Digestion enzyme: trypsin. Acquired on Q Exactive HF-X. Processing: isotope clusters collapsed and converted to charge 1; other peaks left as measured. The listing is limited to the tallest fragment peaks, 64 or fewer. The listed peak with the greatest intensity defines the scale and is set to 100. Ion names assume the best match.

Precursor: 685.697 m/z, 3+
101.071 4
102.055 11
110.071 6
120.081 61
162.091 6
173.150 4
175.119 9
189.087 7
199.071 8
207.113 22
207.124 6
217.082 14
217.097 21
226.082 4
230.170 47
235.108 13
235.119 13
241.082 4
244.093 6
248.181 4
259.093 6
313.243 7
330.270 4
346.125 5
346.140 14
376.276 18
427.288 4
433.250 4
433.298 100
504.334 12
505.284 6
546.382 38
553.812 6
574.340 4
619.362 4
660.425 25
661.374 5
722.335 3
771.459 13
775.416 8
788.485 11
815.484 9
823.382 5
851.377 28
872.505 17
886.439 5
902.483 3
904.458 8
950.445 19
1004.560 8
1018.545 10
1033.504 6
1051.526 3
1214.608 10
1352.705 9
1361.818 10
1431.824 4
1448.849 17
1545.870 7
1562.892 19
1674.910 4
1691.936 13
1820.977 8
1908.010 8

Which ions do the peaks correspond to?
- imm(Q), 101.07
- imm(E), 102.06
- imm(F), 120.08
- SE-28 internal, 189.09
- SE-18 internal, 199.07
- a(2), 207.11
- SE internal, 217.08
- b(2)-18, 217.10
- EN-18 internal, 226.08
- whole tag, 230.17
- b(2), 235.11
- EE-18 internal, 241.08
- EN internal, 244.09
- EE internal, 259.09
- SEE internal, 346.13
- b(3)-18, 346.14
- y(1), 376.28
- y(2), 433.30
- y(3), 546.38
- K(tmt)TD internal, 574.34
- y(4), 660.43
- SK(tmt)TD internal, 661.37
- y(5)-17, 771.46
- y(5), 788.49
- y(12)-17^2, 902.48
- y(7), 1004.56
- b(7), 1051.53
- y(8), 1361.82
- y(9)-17, 1431.82
- y(9), 1448.85
- y(10)-17, 1545.87
- y(10), 1562.89
- y(11)-17, 1674.91
- y(11), 1691.94
- y(12), 1820.98
- y(13), 1908.01

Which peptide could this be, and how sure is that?
FSEENSK(tmt)TDQNLGK(tmt) (almost certain, 99%)

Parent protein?
Serine protease inhibitor Kazal-type 5 (SPINK5, Q9NQ38), residues 269 to 282.

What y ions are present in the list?
y1, y2, y3, y4, y5, y7, y8, y9, y10, y11, y12 and y13.

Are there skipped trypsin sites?
The chain stayed uncut after K7, which makes 1.